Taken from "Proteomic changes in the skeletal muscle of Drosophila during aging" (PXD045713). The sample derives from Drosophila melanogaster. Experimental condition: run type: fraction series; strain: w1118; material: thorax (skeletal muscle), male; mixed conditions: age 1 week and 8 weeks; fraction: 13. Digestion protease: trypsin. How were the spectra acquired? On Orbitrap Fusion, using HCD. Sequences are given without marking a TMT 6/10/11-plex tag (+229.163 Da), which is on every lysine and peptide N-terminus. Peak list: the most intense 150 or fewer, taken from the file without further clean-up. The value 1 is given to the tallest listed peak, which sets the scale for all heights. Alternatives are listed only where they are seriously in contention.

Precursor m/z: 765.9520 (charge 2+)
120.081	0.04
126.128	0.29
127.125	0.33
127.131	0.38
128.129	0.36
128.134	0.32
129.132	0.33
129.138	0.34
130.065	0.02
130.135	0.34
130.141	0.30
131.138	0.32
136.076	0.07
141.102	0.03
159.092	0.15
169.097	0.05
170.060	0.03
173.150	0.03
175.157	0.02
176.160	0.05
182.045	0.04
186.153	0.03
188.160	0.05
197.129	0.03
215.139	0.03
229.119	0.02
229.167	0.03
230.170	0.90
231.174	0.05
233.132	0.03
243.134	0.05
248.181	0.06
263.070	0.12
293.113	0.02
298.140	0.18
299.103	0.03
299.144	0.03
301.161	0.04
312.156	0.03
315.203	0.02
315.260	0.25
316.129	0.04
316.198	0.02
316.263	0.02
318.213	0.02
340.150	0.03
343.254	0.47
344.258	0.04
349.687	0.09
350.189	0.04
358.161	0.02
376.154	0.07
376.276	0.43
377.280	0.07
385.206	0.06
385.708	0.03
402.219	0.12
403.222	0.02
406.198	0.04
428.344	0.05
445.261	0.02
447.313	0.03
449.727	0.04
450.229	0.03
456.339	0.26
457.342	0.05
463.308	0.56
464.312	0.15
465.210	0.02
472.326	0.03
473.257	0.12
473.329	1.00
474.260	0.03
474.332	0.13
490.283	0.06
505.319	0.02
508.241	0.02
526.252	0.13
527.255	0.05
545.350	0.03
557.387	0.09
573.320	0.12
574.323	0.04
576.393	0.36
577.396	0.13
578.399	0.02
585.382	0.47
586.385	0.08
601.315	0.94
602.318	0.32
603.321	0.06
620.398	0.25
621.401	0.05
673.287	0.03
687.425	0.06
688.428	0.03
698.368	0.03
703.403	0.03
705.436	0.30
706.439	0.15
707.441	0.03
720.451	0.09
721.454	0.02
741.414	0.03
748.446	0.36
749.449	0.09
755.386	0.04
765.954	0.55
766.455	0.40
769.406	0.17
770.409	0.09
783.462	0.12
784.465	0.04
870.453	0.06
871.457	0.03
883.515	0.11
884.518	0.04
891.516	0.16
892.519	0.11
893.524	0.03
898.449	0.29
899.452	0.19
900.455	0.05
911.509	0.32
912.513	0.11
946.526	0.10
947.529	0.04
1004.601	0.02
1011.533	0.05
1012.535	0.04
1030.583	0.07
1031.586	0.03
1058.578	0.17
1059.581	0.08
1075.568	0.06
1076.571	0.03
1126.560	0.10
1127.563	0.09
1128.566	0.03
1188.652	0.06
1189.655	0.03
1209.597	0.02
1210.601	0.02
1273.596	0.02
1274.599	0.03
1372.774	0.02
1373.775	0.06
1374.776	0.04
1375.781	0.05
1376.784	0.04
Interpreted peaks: 376.276 y1 +K, 473.329 y2 +P, 620.398 y3 +F, 783.462 y4 +Y, 946.526 y5 +Y, 1075.568 y6 +E, 1188.652 y7 +L, 343.254 b1 +L, 456.339 b2 +L, 585.382 b3 +E, 748.446 b4 +Y, 911.509 b5 +Y, 1058.578 b6 +F, 315.260 a1, 428.344 a2, 557.387 a3, 720.451 a4, 883.515 a5, 1030.583 a6, 765.954 prec^2, 406.198 internal LEY, 120.081 imm(F), 136.076 imm(Y), 230.170 whole tag, 126.128 tag reporter, 127.125 tag reporter, 127.131 tag reporter, 128.129 tag reporter, 128.134 tag reporter, 129.132 tag reporter, 129.138 tag reporter, 130.135 tag reporter, 130.141 tag reporter, 131.138 tag reporter, 231.174 whole tag M+1, 316.263 a1 M+1, 344.258 b1 M+1, 377.280 y1 M+1, 457.342 b2 M+1, 474.332 y2 M+1, 586.385 b3 M+1, 621.401 y3 M+1, 721.454 a4 M+1, 749.449 b4 M+1, 766.455 prec^2 M+1, 784.465 y4 M+1, 884.518 a5 M+1, 912.513 b5 M+1, 947.529 y5 M+1, 1031.586 a6 M+1, 1059.581 b6 M+1, 1076.571 y6 M+1, 1189.655 y7 M+1
Best hit: LLEYYFPK (almost certain)
Molecular formula: C71[13C]8H117N11[15N]2O17
Share of listed intensity explained: 59%
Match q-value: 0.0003
Taxon: Drosophila melanogaster
Measured neutral mass: 1529.889 Da
Stretches of unproven order: none